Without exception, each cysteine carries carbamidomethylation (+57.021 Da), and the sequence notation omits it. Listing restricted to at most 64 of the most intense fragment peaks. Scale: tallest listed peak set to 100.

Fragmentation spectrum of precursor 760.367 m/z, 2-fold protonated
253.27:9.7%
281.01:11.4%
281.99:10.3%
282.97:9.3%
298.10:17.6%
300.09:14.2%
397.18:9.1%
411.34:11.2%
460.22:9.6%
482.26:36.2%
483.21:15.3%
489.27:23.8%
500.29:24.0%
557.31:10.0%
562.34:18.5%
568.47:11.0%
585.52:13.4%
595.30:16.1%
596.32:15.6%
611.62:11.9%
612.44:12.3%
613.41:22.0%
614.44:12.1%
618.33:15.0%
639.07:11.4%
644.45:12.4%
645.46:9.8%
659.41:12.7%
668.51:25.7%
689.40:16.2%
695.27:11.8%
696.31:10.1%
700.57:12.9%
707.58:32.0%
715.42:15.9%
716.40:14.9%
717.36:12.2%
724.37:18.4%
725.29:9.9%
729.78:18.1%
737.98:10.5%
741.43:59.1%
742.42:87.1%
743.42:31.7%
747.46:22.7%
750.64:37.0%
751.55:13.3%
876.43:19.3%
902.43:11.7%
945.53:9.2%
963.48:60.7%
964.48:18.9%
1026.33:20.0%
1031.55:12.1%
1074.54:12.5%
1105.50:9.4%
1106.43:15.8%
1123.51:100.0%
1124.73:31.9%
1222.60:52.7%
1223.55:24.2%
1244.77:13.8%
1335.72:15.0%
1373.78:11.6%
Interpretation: IAIVCSEEENVEK [0.99]
Monoisotopic mass: 1518.7236 Da; Intensity explained: 41%; Cleavages seen: 10 of 12; Protein: Mannitol-specific phosphotransferase enzyme IIA component (HNR31_002913, A0A7V9Z8X9); Precursor neutral mass: 1518.719 Da
Fragment assignments: 397.18 [b4] | 482.26 [y8²⁺] | 489.27 [y4] | 557.31 [b5] | 562.34 [y9²⁺] | 618.33 [y5] | 644.45 [b6] | 668.51 [y11²⁺] | 747.46 [y6] | 876.43 [y7] | 902.43 [b8] | 963.48 [y8] | 964.48 [y8 iso1] | 1031.55 [b9] | 1105.50 [y9-H2O] | 1106.43 [y9-NH3] | 1123.51 [y9] | 1222.60 [y10] | 1223.55 [y10 iso1] | 1244.77 [b11] | 1335.72 [y11] | 1373.78 [b12]

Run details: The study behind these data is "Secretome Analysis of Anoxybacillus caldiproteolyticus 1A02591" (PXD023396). Organism of origin: Thermaerobacillus caldiproteolyticus. Culture supernatant after 12 h at 55°C in casein medium; proteins precipitated with TCA/acetone, denatured in guanidine-HCl, reduced, alkylated, trypsin digested, ZipTip C18 desalted; LC-MS/MS on LTQ Orbitrap Elite. Conditions of this sample: strain: 1A02591; material: culture supernatant (secretome); medium: casein medium (0.3% casein, 0.2% yeast extract, artificial seawater, pH 7.5); time: 12 h growth at 55°C; extract: TCA/acetone precipitated proteins, trypsin digest; genome: JAEILW000000000. The proteins underwent trypsin digestion. Instrument: LTQ Orbitrap Elite; fragmentation: CID. Fragment tolerance: 0.5 m/z.